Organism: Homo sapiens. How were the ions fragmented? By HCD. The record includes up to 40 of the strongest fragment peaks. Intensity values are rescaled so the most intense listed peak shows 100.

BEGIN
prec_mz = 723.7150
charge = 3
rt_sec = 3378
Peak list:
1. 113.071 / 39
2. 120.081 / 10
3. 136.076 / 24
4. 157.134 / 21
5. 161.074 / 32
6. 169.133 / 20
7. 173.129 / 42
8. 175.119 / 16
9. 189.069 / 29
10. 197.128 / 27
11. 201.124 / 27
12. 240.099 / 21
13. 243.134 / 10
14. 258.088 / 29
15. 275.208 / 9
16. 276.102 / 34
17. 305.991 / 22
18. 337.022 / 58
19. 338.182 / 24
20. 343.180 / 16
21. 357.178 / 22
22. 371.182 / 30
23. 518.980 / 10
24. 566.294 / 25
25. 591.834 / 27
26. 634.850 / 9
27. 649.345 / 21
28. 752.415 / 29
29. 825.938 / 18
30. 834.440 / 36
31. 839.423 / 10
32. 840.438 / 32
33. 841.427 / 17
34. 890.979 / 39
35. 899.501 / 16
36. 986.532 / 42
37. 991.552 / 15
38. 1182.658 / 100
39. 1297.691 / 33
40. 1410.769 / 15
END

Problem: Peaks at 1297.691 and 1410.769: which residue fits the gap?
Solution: Difference 113.078, in line with leucine or isoleucine (L/I) (residue mass 113.084).

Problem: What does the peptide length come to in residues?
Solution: Number of residues: 19.

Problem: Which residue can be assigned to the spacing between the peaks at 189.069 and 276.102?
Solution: The separation is 87.033, consistent with serine (S) at residue mass 87.032.

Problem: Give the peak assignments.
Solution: 1182.658 is y10, 986.532 is y8, 173.129 is internal SI-CO, 890.979 is y15++, 834.440 is y14++, 276.102 is b3, 1297.691 is y11, 161.074 is a2, 258.088 is b3-H2O, 189.069 is b2, 591.834 is y10++, 197.128 is internal PV, 201.124 is internal SI, 136.076 is imm(Y), 357.178 is internal QLD, 649.345 is y11++, 169.133 is internal PV-CO, 899.501 is y7, 1410.769 is y12, 120.081 is imm(F), 243.134 is internal IE, 275.208 is y2

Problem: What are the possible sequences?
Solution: GMSIIEQLDPVSFSNYLKK, probability 99%